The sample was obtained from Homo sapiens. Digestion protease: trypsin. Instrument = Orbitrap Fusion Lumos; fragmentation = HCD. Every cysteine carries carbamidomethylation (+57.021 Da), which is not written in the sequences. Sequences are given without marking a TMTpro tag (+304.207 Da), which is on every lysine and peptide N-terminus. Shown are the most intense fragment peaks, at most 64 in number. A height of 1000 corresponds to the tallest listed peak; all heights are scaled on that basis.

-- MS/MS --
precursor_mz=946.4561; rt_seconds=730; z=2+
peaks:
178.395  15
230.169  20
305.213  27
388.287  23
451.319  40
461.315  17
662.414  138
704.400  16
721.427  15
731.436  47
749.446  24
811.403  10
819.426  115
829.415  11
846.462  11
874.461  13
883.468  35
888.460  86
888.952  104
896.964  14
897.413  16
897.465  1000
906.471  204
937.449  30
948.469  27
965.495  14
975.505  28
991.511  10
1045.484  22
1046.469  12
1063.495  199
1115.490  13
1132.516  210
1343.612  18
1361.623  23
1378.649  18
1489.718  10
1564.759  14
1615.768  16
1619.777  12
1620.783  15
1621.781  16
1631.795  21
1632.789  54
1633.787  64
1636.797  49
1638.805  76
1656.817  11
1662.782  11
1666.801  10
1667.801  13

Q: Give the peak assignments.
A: 305.213 = whole tag, 451.319 = y1, 461.315 = b1, 662.414 = y3, 704.400 = b3, 731.436 = y4-98, 811.403 = y4-18, 819.426 = b4, 829.415 = y4, 846.462 = y5-98, 897.465 = prec-98^2, 937.449 = prec-18^2, 948.469 = b5, 975.505 = y6-98, 1045.484 = b6-18, 1046.469 = b6-17, 1063.495 = b6, 1132.516 = b7-98, 1343.612 = b9-98

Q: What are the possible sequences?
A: RNEDEDS(+79.97)PNK, firm